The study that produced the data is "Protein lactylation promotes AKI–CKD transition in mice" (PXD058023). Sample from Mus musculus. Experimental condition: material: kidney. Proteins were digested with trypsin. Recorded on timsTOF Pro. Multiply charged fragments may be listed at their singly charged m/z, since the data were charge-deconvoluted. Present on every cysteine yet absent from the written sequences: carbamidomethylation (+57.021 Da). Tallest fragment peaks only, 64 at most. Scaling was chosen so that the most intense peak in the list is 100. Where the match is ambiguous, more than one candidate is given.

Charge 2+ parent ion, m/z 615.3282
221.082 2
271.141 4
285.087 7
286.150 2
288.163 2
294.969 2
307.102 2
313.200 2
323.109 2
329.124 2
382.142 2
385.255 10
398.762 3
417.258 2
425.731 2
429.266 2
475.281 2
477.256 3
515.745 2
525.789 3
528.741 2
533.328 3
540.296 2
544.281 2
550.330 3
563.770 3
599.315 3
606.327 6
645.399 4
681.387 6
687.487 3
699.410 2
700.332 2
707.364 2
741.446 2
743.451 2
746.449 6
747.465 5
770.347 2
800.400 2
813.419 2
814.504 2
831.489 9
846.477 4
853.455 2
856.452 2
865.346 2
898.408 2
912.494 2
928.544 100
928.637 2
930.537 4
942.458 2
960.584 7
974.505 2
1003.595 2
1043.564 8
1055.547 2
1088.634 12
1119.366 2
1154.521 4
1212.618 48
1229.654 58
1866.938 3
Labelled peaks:
  831.489 y6
  928.544 y7
  1043.564 y8
  700.332 b5
  813.419 b6
  942.458 b7
  1055.547 b8
  606.327 precursor-H2O 2+
  1229.654 precursor
Likeliest peptide: WDPK(+86.04)SLEIR (prob. 75%)